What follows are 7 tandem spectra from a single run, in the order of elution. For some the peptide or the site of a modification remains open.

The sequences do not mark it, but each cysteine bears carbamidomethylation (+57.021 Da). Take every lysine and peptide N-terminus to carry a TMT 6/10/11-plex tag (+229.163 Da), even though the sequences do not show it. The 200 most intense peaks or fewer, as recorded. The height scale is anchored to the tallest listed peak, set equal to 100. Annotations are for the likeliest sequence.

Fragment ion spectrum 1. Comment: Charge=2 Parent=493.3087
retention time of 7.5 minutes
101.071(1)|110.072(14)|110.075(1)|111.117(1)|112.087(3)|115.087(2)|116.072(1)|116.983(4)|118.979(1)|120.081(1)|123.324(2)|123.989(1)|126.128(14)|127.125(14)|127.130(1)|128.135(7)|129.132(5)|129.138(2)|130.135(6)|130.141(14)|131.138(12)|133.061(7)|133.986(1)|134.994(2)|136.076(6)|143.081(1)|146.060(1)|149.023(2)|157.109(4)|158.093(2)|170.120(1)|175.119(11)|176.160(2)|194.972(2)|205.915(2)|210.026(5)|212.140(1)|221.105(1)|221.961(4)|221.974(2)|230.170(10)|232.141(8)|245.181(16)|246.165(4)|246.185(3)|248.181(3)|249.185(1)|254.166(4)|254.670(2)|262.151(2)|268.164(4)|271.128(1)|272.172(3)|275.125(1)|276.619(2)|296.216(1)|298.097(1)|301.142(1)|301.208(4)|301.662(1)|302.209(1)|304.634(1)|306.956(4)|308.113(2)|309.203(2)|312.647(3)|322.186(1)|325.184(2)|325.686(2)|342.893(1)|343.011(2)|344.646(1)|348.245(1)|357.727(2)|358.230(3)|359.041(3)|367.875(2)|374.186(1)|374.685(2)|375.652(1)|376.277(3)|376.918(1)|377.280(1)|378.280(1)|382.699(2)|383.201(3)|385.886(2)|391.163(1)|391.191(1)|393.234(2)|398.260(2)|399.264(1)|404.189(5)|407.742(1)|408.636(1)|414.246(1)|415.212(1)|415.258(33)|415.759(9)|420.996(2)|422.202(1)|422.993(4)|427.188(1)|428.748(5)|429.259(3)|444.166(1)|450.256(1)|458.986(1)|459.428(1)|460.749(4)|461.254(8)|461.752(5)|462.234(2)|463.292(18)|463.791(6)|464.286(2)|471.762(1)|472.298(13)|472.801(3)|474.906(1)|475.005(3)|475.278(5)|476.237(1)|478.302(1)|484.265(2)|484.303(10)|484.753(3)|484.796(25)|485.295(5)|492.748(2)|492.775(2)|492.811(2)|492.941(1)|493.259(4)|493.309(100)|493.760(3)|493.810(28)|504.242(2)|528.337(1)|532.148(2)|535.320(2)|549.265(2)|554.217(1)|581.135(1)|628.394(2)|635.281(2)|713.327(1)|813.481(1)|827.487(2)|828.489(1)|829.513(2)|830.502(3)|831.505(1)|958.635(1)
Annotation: 112.09 is R-NH3 immonium | 126.13 is reporter ion | 127.13 is reporter ion | 127.13 is reporter ion | 128.14 is reporter ion | 129.13 is reporter ion | 129.14 is reporter ion | 130.14 is reporter ion | 130.14 is reporter ion | 131.14 is reporter ion | 157.11 is y(1)-H2O | 158.09 is y(1)-NH3 | 175.12 is y(1) | 230.17 is tag ion | 262.15 is y(2) | 301.21 is b(1) | 302.21 is b(1) isotope | 358.23 is b(2) | 484.30 is precursor-H2O^2+ | 484.80 is precursor-NH3^2+ | 485.30 is precursor-NH3^2+ isotope | 493.31 is precursor^2+ | 493.81 is precursor^2+ isotope | 628.39 is y(5)
Proposed peptide: AGRPLSR (30%)
Precursor neutral mass: 984.603 Da

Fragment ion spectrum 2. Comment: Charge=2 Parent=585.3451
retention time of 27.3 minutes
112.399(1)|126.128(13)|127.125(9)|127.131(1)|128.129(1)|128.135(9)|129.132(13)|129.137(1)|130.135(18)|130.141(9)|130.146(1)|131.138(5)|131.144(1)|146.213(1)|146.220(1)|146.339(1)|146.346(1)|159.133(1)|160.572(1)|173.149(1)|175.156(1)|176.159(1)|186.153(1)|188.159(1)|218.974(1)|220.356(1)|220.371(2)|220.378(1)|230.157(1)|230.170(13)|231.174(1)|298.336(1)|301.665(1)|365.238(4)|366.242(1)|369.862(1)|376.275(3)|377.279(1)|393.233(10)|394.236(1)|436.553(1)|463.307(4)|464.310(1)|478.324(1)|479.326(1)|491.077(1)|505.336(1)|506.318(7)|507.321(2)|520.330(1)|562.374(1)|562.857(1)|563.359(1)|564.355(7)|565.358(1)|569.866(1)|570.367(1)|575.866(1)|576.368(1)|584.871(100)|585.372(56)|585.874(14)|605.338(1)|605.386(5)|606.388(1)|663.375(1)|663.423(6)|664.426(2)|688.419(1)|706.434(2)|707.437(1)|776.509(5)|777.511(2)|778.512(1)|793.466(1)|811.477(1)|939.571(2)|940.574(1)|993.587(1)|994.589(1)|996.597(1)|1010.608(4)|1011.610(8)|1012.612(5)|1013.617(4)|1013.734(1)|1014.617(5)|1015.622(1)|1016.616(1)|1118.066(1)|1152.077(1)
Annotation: no ion series assigned
Proposed peptide: not identified
Precursor neutral mass: 1168.676 Da

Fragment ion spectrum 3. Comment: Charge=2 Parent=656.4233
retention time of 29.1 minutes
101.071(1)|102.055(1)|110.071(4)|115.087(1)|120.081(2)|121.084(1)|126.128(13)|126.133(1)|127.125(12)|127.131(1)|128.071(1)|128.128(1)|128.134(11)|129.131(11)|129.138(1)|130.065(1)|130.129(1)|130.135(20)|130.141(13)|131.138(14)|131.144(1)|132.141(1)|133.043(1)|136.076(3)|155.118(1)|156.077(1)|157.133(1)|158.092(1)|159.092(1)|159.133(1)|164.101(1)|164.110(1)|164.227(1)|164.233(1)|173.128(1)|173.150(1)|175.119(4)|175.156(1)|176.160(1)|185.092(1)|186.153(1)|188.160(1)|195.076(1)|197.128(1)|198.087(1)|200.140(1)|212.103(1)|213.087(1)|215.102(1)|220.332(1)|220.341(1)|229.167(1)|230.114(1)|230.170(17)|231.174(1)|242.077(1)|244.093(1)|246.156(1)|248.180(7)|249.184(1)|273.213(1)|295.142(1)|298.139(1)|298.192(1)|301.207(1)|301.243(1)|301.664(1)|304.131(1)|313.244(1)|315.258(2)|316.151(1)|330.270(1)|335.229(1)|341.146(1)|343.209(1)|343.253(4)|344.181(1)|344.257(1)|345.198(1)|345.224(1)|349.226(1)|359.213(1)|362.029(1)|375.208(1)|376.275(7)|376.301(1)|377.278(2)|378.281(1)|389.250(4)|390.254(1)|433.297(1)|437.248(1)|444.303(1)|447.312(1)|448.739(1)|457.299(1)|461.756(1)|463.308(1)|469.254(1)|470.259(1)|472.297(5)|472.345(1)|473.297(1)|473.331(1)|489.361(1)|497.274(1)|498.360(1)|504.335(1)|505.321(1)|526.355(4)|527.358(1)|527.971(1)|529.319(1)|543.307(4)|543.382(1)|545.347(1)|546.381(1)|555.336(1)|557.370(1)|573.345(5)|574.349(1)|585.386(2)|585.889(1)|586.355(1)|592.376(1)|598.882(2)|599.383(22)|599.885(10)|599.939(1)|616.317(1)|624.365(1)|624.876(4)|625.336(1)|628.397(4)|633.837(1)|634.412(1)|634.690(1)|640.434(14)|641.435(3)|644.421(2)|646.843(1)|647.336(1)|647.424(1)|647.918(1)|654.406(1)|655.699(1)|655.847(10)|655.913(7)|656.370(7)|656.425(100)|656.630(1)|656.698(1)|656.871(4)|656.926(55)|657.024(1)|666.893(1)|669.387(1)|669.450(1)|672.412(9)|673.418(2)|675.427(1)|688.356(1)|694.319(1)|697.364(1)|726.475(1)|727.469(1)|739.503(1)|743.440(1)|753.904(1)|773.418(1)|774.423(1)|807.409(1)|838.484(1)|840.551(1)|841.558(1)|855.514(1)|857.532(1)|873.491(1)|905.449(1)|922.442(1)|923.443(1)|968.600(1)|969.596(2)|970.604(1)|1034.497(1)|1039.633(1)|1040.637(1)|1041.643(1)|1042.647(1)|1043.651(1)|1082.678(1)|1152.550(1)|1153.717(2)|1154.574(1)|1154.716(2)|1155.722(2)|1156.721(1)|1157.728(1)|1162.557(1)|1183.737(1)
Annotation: no ion series assigned
Proposed peptide: no confident match
Precursor neutral mass: 1310.832 Da

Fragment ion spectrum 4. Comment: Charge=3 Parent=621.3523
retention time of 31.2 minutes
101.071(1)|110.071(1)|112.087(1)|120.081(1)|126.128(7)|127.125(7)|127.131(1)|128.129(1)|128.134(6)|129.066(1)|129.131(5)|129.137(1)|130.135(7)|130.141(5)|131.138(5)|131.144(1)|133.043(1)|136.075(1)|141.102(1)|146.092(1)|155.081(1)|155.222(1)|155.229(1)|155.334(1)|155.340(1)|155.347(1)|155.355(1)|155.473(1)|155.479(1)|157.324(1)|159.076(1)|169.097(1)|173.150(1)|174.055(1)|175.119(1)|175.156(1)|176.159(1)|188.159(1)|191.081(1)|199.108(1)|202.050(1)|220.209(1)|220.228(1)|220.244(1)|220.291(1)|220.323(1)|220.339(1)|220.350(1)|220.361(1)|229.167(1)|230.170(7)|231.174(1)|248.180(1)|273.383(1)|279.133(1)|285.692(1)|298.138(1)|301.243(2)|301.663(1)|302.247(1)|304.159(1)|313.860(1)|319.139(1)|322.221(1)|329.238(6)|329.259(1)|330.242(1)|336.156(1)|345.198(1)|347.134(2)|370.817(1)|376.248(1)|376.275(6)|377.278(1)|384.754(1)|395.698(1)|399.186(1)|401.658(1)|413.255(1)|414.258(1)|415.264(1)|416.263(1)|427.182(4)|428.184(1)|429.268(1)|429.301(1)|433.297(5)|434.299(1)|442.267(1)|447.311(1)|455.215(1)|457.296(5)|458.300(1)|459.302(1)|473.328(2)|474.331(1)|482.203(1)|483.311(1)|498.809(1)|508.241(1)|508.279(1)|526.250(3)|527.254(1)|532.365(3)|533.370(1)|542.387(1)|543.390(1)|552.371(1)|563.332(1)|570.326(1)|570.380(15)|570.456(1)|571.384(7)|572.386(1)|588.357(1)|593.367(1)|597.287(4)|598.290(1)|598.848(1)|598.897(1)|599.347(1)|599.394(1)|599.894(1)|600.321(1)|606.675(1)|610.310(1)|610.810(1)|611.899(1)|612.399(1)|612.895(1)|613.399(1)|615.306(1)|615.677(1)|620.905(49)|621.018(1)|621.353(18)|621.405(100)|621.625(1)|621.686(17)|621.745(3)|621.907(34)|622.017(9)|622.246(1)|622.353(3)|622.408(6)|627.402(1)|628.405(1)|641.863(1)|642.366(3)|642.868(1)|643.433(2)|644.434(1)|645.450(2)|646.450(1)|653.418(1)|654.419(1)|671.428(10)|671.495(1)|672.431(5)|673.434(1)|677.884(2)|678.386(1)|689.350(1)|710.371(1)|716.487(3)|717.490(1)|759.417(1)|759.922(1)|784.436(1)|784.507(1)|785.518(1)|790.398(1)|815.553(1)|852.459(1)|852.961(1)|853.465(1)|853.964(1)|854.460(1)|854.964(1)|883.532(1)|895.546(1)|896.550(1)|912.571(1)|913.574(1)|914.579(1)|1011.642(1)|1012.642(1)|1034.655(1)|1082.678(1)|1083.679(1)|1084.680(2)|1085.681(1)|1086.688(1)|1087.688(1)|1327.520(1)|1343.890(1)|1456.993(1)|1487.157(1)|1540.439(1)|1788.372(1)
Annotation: 112.09 is R-NH3 immonium | 126.13 is reporter ion | 127.13 is reporter ion | 127.13 is reporter ion | 128.13 is reporter ion | 128.13 is reporter ion | 129.13 is reporter ion | 129.14 is reporter ion | 130.14 is reporter ion | 130.14 is reporter ion | 131.14 is reporter ion | 131.14 is reporter ion | 133.04 is C(cam) immonium | 230.17 is tag ion | 231.17 is tag ion isotope | 322.22 is y(4)^2+ | 345.20 is b(1) | 376.28 is y(1) | 377.28 is y(1) isotope | 429.30 is y(2)-H2O | 447.31 is y(2) | 610.31 is b(8)^2+ | 610.81 is b(8)^2+ isotope | 615.68 is precursor-NH3^3+ | 621.35 is precursor^3+ | 621.69 is precursor^3+ isotope | 622.02 is precursor^3+ 2nd isotope | 622.35 is precursor^3+ 3rd isotope | 643.43 is y(4) | 644.43 is y(4) isotope | 689.35 is b(4) | 790.40 is b(5)
Proposed peptide: DNMVTCLRPVAK (30%)
Precursor neutral mass: 1861.035 Da

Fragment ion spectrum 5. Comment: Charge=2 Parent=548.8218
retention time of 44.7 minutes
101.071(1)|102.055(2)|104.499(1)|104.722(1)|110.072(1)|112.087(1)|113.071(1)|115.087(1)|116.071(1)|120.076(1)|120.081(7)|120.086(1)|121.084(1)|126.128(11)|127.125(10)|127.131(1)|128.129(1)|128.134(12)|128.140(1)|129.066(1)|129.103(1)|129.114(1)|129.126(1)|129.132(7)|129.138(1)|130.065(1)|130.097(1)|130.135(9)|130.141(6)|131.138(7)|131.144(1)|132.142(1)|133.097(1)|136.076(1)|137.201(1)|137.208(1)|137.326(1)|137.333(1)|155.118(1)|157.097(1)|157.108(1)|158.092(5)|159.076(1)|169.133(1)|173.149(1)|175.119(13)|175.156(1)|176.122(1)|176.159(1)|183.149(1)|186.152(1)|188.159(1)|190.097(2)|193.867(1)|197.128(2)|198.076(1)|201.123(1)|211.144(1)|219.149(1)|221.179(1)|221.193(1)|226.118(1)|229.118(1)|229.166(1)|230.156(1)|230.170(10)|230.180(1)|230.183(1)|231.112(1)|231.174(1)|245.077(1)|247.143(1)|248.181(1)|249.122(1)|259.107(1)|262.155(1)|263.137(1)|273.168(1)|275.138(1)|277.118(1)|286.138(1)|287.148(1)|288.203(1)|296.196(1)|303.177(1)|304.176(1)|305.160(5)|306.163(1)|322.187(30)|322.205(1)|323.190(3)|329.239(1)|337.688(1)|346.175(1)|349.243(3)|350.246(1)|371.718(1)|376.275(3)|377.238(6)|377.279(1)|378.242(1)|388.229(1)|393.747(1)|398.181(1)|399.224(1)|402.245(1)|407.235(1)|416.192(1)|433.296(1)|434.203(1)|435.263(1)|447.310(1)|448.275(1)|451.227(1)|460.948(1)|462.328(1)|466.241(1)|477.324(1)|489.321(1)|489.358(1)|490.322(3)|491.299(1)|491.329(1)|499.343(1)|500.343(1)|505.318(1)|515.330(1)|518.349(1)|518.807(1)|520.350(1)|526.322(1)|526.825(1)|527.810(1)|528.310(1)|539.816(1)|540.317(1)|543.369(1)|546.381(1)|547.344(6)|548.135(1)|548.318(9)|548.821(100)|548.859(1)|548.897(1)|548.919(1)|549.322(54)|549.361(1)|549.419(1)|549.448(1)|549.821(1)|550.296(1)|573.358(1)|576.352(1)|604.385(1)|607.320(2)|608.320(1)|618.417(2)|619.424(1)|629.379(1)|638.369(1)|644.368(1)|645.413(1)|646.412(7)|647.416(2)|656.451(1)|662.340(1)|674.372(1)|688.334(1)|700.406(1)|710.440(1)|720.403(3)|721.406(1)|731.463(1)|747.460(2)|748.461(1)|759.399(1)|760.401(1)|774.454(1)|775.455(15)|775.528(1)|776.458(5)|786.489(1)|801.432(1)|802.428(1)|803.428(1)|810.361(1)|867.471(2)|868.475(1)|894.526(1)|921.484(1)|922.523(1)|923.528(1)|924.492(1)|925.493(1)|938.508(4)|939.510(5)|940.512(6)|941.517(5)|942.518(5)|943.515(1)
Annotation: 102.06 is E immonium | 112.09 is R-NH3 immonium | 120.08 is F immonium | 121.08 is F immonium isotope | 126.13 is reporter ion | 127.13 is reporter ion | 127.13 is reporter ion | 128.13 is reporter ion | 128.13 is reporter ion | 128.14 is reporter ion | 129.10 is GV-CO internal | 129.11 is R immonium | 129.13 is reporter ion | 129.13 is reporter ion | 129.14 is reporter ion | 130.14 is reporter ion | 130.14 is reporter ion | 131.14 is reporter ion | 131.14 is reporter ion | 132.14 is reporter ion isotope | 157.10 is GV internal | 157.11 is y(1)-H2O | 158.09 is y(1)-NH3 | 175.12 is y(1) | 176.12 is y(1) isotope | 201.12 is VE-CO internal | 229.12 is VE internal | 230.17 is tag ion | 249.12 is EF-CO internal | 259.11 is EF-H2O internal | 277.12 is EF internal | 286.14 is GVE internal | 304.18 is y(2)-H2O | 305.16 is y(2)-NH3 | 306.16 is y(2)-NH3 isotope | 322.19 is y(2) | 323.19 is y(2) isotope | 349.24 is a(1) | 350.25 is a(1) isotope | 377.24 is b(1) | 378.24 is b(1) isotope | 399.22 is LGVE internal | 434.20 is y(3)-NH3 | 451.23 is y(3) | 462.33 is a(2) | 490.32 is b(2) | 491.33 is b(2) isotope | 539.82 is precursor-H2O^2+ | 540.32 is precursor-H2O^2+ isotope | 548.82 is precursor^2+ | 607.32 is y(5) | 608.32 is y(5) isotope | 618.42 is a(4) | 619.42 is a(4) isotope | 646.41 is b(4) | 647.42 is b(4) isotope | 720.40 is y(6) | 721.41 is y(6) isotope | 747.46 is a(5) | 748.46 is a(5) isotope | 775.46 is b(5) | 776.46 is b(5) isotope | 894.53 is a(6) | 922.52 is b(6) | 923.53 is b(6) isotope
Proposed peptide: FLGVEFR (35%)
Precursor neutral mass: 1095.629 Da

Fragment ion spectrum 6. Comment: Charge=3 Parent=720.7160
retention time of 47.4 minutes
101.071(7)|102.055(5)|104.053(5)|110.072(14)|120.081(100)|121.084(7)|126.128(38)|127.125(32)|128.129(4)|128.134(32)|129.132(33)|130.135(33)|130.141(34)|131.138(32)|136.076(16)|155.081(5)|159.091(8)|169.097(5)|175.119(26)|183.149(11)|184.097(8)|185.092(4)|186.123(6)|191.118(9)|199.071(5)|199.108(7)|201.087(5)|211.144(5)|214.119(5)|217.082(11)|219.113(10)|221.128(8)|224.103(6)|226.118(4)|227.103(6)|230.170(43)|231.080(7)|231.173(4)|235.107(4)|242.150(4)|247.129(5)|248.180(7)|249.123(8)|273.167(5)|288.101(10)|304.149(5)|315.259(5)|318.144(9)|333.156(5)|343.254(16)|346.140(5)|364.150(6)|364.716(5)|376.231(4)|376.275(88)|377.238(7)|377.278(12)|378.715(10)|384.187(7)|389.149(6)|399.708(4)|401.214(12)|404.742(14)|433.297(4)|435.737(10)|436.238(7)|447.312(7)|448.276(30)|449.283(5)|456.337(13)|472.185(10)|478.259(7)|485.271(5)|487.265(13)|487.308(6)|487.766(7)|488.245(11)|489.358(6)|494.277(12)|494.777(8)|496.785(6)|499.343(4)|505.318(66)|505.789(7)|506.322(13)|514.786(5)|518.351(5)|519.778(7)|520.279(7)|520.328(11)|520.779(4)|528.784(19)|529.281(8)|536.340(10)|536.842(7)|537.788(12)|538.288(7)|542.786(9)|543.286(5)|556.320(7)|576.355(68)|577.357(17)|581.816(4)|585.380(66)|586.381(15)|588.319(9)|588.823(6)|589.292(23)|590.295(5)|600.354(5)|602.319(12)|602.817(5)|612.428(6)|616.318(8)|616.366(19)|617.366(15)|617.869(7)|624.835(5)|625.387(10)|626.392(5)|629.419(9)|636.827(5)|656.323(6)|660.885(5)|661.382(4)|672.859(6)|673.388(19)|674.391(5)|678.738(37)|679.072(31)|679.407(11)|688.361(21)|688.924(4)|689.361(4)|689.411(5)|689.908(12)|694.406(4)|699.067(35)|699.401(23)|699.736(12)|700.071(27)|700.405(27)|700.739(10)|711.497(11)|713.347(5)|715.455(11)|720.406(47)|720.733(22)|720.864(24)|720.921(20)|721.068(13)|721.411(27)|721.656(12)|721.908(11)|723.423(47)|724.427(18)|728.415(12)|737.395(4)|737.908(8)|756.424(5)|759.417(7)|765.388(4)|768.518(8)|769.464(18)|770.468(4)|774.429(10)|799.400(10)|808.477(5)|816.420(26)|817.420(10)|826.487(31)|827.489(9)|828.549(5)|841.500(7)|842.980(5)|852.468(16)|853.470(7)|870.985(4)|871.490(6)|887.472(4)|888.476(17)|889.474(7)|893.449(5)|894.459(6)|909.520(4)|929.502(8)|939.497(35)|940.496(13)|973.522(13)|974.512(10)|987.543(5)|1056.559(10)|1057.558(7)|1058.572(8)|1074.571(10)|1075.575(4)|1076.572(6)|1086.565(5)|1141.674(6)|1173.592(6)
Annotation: no ion series assigned
Proposed peptide: unidentified
Precursor neutral mass: 2159.126 Da

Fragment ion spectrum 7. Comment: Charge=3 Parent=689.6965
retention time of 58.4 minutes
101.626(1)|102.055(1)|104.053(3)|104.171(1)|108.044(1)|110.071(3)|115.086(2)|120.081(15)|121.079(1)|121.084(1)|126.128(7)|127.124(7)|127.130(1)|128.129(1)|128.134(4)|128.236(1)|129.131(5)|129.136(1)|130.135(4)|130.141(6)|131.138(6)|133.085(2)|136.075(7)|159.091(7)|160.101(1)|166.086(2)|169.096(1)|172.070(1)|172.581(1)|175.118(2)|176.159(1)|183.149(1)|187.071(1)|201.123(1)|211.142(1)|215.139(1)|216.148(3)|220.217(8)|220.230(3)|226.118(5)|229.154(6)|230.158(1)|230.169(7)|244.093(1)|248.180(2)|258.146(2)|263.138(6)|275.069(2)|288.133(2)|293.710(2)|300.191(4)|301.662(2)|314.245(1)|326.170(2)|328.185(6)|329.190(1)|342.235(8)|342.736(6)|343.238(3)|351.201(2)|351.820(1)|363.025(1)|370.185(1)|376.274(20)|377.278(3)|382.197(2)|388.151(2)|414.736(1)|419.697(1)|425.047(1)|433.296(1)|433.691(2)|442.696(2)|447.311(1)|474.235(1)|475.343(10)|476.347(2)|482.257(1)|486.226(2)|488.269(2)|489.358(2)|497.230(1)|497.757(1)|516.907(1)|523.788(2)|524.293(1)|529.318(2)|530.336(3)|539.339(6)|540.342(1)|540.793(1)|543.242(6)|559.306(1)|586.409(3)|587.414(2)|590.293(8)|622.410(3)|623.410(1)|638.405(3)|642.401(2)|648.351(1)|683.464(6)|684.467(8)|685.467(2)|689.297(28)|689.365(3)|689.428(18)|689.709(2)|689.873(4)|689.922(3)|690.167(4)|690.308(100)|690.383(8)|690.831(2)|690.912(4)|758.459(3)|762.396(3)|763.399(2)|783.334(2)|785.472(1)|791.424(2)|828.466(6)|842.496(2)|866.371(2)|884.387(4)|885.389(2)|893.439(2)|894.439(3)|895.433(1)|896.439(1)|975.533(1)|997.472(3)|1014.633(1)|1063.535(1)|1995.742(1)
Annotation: no ion series assigned
Proposed peptide: none found
Precursor neutral mass: 2066.068 Da
Part of the spectrum fits: GFVDNMVAGGGFPPIK (3+, m/z 688.72): 376.27 is y(1) | 489.36 is y(2) | 586.41 is y(3) | 648.35 is b(4) | 683.46 is y(4) | 762.40 is b(5) | 893.44 is b(6)

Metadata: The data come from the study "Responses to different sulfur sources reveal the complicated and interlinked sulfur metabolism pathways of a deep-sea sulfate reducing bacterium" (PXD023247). The biological source of the sample is Oceanidesulfovibrio marinus. Sample conditions: run type: fraction series; strain: CS1; material: cells. The digestion used trypsin. Spectra from Q Exactive Plus, fragmentation method HCD.